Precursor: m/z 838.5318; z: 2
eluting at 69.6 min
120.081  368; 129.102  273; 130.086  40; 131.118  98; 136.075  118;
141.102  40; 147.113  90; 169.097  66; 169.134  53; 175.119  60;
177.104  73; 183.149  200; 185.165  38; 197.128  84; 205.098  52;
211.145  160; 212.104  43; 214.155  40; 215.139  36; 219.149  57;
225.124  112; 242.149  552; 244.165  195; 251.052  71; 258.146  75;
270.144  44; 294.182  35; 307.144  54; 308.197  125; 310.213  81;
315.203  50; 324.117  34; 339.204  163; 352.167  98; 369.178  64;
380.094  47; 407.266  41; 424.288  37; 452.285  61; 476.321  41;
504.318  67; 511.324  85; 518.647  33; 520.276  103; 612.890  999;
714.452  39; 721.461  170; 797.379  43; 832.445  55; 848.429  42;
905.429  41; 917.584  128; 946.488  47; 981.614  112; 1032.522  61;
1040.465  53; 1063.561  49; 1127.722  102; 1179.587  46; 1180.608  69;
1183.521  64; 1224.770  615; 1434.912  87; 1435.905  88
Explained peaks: {"147.113": "y1 +K", "244.165": "y2 +P", "315.203": "y3 +A", "511.324": "y5 +PV", "721.461": "y7 +PL", "917.584": "y9 +PV", "1127.722": "y11 +PL", "1224.770": "y12 +P", "612.890": "y12^2", "1434.912": "y14 +PL", "242.149": "b2 +LQ", "339.204": "b3 +P", "452.285": "b4 +L", "129.102": "y1-18", "130.086": "y1-17", "225.124": "b2-17", "214.155": "a2", "141.102": "internal AP-28", "169.097": "internal AP", "169.134": "internal PV-28", "183.149": "internal PL-28", "197.128": "internal PV", "211.145": "internal PL", "294.182": "internal PVP", "308.197": "internal PLP", "310.213": "internal LPV", "407.266": "internal PLPV", "504.318": "internal PPLPV", "1435.905": "y14 isotope"}
Plausible peptides:
  LQPLPPLPVPLPVAPK | 99%
Formula: C83H138N18O18 | Calculated mass: 1675.0436 Da | Precursor mass error: +3.2 ppm | Matched intensity: 67% | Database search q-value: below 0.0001 | Protein: Dihydrolipoamide acetyltransferase component of pyruvate dehydrogenase complex (LOC108251815, A0A1S3DSM7) | Observed mass: 1675.049 Da | Order not fixed by the main ion series: L1-Q2, P6-L7, P8-V9, P10-L11, P12-V13

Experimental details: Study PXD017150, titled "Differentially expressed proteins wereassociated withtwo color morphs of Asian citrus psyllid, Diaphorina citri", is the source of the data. In terms of species, the sample is from Diaphorina citri. Whole psyllids cryoground, TCA/acetone precipitation, urea/TEAB resuspension, DTT reduction, MMTS alkylation, trypsin digestion, MCX SPE cleanup; LC-MS/MS on a Q Exactive. Peptides were generated by digestion with trypsin. Instrument of acquisition: Q Exactive.